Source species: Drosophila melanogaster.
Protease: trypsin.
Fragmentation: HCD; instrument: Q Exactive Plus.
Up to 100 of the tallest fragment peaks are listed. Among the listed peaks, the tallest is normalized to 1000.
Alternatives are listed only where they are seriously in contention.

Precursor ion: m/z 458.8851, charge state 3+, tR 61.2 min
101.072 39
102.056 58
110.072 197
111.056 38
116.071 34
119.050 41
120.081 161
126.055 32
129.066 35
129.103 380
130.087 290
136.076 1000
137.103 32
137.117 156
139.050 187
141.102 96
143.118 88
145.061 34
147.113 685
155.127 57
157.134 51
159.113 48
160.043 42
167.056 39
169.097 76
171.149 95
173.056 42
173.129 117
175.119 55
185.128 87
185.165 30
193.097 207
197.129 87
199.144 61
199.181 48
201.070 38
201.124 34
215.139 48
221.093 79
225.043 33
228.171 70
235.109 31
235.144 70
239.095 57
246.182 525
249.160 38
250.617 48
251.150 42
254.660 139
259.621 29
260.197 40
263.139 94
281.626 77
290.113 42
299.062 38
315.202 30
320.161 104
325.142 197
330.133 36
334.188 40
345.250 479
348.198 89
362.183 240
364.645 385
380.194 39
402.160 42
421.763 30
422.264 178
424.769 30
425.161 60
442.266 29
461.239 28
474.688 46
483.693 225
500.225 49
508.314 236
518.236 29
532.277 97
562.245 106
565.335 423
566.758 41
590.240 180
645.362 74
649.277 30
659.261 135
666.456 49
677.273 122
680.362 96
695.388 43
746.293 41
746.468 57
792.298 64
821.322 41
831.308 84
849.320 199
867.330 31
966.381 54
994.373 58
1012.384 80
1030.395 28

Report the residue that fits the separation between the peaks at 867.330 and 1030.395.
Here the gap is 163.065, a match for tyrosine (Y) with its residue mass of 163.063.

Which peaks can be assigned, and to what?
- y1 +K, 147.11
- y2 +V, 246.18
- y3 +V, 345.25
- y3++, 173.13
- y4 +Y, 508.31
- y4++, 254.66
- y5 +G, 565.34
- y6 +N[Deamidated], 680.36
- y9++ +HC[Nethylmaleimide]S, 566.76
- b3 +ELH, 380.19
- b7, 867.33
- b8 +Y, 1030.40
- y1-H2O, 129.10
- y1-NH3, 130.09
- y2-H2O, 228.17
- b3-H2O, 362.18
- b4-H2O, 590.24
- b5-H2O, 677.27
- b6-H2O, 792.30
- b7-H2O, 849.32
- b7-H2O++, 425.16
- b8-H2O, 1012.38
- a1, 102.06
- a2, 215.14
- internal N[Deamidated]G-CO, 145.06
- internal VV-CO, 171.15
- internal N[Deamidated]G, 173.06
- internal GY-CO, 193.10
- internal VV, 199.14
- internal GY, 221.09
- internal YV-CO, 235.14
- internal LH, 251.15
- internal YV, 263.14
- internal GYV, 320.16
- H immonium, 110.07
- Y immonium, 136.08

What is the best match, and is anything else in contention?
ELHC[Nethylmaleimide]SN[Deamidated]GYVVK (very high)

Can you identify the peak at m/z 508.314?
m/z 508.314: y4, the last 4 residues (YVVK), charge 1+.